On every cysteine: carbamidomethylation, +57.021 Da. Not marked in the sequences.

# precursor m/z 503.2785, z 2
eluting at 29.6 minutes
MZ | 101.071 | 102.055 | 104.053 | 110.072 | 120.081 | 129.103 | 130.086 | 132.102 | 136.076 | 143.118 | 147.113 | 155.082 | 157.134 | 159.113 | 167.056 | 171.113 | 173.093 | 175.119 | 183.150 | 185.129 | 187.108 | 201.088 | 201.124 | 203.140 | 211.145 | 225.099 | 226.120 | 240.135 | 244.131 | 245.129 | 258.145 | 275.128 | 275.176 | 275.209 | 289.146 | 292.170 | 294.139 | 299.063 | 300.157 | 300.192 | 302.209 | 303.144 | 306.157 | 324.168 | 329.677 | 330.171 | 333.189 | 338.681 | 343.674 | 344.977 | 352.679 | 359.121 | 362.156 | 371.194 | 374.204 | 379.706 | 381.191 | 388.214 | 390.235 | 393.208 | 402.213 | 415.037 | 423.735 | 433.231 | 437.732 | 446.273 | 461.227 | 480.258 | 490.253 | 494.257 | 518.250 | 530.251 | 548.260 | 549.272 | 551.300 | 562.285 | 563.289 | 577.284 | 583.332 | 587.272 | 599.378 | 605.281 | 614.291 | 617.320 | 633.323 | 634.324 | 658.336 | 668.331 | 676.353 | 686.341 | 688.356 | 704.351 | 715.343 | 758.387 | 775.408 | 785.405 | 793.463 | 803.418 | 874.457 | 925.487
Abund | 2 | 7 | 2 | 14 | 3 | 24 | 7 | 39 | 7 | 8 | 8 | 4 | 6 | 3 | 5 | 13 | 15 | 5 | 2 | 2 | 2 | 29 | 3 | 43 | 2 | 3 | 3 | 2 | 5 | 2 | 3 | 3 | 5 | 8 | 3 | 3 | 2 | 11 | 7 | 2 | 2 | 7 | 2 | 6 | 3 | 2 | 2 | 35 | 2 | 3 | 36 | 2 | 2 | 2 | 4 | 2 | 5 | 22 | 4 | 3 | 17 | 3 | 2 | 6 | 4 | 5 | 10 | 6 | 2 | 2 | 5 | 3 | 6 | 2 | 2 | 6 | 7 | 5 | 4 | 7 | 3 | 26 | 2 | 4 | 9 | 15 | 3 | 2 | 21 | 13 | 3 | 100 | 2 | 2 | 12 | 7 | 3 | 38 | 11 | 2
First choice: HHCIRVAL
Confidence: 0.60
Alternative assignments: HHCRIVAL (prob. 0.05)
The order of two neighbouring residues is in doubt.
Fragment annotation, assuming the first:
132.10 → y1
203.14 → y2
302.21 → y3
275.13 → b2
704.35 → b5
352.68 → b5++
803.42 → b6
402.21 → b6++
874.46 → b7
437.73 → b7++
185.13 → y2-H2O
686.34 → b5-H2O
343.67 → b5-H2O++
785.41 → b6-H2O
393.21 → b6-H2O++
676.35 → a5
110.07 → immonium H

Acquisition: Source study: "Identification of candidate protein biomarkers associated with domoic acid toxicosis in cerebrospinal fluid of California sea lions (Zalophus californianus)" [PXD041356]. The sample was taken from Zalophus californianus. Conditions of this sample: material: cerebrospinal fluid; setting: stranded animals in rehabilitation, collected post-mortem. Proteins were digested with trypsin. MS instrument: Orbitrap Fusion Lumos.